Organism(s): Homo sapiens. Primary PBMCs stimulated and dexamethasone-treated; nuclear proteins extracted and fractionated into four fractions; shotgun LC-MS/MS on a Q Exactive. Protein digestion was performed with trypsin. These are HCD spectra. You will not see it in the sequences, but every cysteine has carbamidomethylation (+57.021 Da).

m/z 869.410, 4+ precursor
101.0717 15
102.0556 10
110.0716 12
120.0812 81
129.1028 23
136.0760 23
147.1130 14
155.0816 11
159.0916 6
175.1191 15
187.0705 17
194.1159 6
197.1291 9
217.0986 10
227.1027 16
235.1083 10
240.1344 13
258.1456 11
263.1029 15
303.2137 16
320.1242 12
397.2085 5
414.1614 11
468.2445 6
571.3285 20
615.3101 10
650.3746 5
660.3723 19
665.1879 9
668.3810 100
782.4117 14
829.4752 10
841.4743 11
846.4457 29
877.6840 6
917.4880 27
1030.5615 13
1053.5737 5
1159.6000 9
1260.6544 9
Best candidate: FDGEQLATDPVDHTDQPEFATELAWEIDRK picked at isotope +1
Confidence: probable, 90%
Formula: C153H225N39O54 | Share of listed intensity explained: 55% | Cleavages seen: 10 of 29 | From protein: Centrosomal protein of 120 kDa (CEP120, Q8N960) | Location: 34-63 | Taxon: Homo sapiens | Order not fixed by the main ion series: F1-D2, E4-A20, E26-D28
Annotation:
101.0717 15 imm(Q)
102.0556 10 imm(E)
110.0716 12 imm(H)
120.0812 81 imm(F)
129.1028 23 y1-H2O
136.0760 23 none
147.1130 14 y1
155.0816 11 none
159.0916 6 imm(W)
175.1191 15 none
187.0705 17 internal GE
194.1159 6 none
197.1291 9 internal PV
217.0986 10 none
227.1027 16 internal PE
235.1083 10 a2
240.1344 13 none
258.1456 11 none
263.1029 15 b2
303.2137 16 y2
320.1242 12 b3
397.2085 5 none
414.1614 11 none
468.2445 6 none
571.3285 20 none
615.3101 10 none
650.3746 5 none
660.3723 19 y5
665.1879 9 none
668.3810 100 none
782.4117 14 none
829.4752 10 none
841.4743 11 none
846.4457 29 y6
877.6840 6 none
917.4880 27 y7
1030.5615 13 y8
1053.5737 5 none
1159.6000 9 y9
1260.6544 9 y10